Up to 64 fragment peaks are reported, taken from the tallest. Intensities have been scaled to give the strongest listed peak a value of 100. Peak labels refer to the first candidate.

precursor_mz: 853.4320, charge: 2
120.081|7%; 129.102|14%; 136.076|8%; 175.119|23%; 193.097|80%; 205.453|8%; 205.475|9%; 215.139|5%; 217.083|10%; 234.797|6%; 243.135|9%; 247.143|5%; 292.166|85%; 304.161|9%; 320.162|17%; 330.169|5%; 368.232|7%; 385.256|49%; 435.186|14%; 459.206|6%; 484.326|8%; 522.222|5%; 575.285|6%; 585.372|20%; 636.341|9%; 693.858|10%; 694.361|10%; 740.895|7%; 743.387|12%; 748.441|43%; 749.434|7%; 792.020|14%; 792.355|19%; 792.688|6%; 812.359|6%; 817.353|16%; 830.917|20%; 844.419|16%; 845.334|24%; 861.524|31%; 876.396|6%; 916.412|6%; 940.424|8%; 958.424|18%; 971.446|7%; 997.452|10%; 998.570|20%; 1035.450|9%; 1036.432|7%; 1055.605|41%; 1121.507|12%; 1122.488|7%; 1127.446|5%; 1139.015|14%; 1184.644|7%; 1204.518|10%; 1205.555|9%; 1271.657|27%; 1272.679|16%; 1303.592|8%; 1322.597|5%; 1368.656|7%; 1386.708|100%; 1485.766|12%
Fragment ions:
- 175.119: y1
- 385.256: y3
- 484.326: y4
- 585.372: y5
- 748.441: y6
- 861.524: y7
- 998.570: y8
- 1055.605: y9
- 1184.644: y10
- 1271.657: y11
- 636.341: y11++
- 1386.708: y12
- 693.858: y12++
- 1485.766: y13
- 743.387: y13++
- 320.162: b2
- 435.186: b3
- 522.222: b4
- 845.334: b7
- 958.424: b8
- 1121.507: b9
- 368.232: y3-NH3
- 940.424: b8-H2O
- 1204.518: b10-H2O
- 1303.592: b11-H2O
- 193.097: a1
- 292.166: a2
- 817.353: a7
- 844.419: prec-H2O++
- 217.083: internal-SE
- 136.076: imm Y
- 694.361: y12++ isotope
Sequence: [Carbamidomethyl]-YVDSEGHLYTVPIR
Confidence: moderate
Neutral mass: 1704.849 Da

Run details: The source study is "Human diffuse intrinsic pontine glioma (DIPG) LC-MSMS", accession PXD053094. The origin of the sample is Homo sapiens. Sample conditions: material: anti-Flag immunoprecipitate from whole-cell lysate; extract: Flag affinity pull-down, SDS-PAGE gel bands. Peptides were generated by digestion with trypsin. Acquisition: HCD on Q Exactive HF.